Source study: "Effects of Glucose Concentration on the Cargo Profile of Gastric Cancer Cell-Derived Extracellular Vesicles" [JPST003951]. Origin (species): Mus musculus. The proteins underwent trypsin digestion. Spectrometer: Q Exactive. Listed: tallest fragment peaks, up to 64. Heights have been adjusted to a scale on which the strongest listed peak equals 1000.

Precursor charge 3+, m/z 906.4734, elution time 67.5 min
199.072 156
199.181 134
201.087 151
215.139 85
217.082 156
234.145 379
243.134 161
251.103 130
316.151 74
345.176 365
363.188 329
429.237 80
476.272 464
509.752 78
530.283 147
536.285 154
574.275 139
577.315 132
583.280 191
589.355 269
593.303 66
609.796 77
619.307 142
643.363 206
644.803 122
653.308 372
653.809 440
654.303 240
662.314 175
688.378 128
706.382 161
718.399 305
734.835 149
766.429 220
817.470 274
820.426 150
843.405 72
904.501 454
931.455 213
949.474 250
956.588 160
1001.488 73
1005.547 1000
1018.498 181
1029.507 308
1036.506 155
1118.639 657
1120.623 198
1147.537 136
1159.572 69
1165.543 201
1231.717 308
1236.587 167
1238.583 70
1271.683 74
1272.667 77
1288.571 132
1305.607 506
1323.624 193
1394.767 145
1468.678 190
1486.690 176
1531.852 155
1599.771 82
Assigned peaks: 199.072 [internal ES-H2O] | 201.087 [b2] | 215.139 [internal IT] | 217.082 [internal ES] | 234.145 [y2] | 243.134 [internal EL] | 251.103 [internal SY] | 316.151 [internal SVE] | 345.176 [y3-H2O] | 363.188 [y3] | 429.237 [internal SVEL] | 476.272 [y4] | 509.752 [b10-H2O^2] | 536.285 [b5] | 574.275 [b11-H2O^2] | 583.280 [b11^2] | 589.355 [y5] | 593.303 [b6] | 609.796 [b12-H2O^2] | 653.308 [b13-H2O^2] | 653.809 [b13-NH3^2] | 662.314 [b13^2] | 688.378 [b7-H2O] | 706.382 [b7] | 718.399 [y6] | 734.835 [b14-H2O^2] | 817.470 [y7] | 820.426 [b8] | 904.501 [y8] | 931.455 [b9-H2O] | 949.474 [b9] | 1005.547 [y9] | 1018.498 [b10-H2O] | 1036.506 [b10] | 1118.639 [y10] | 1147.537 [b11-H2O] | 1165.543 [b11] | 1231.717 [y11] | 1236.587 [b12] | 1305.607 [b13-H2O] | 1323.624 [b13] | 1394.767 [y12] | 1468.678 [b14-H2O] | 1486.690 [b14] | 1599.771 [b15]
Match: EAVVHGLNESEASYLITSVELLESK
Confidence: 99%
Monoisotopic mass: 2716.3807 Da
Precursor mass error: +6.5 ppm
Explained intensity: 80%
Bonds covered: 20 of 24
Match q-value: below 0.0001
From protein: Long-chain-fatty-acid--CoA ligase 4 (Acsl4, Q9QUJ7)
Position in protein: 187-211
Taxon: Mus musculus
Measured neutral mass: 2716.398 Da
Order not shown by the fragments: E1-A2, V3-H5, S24-K25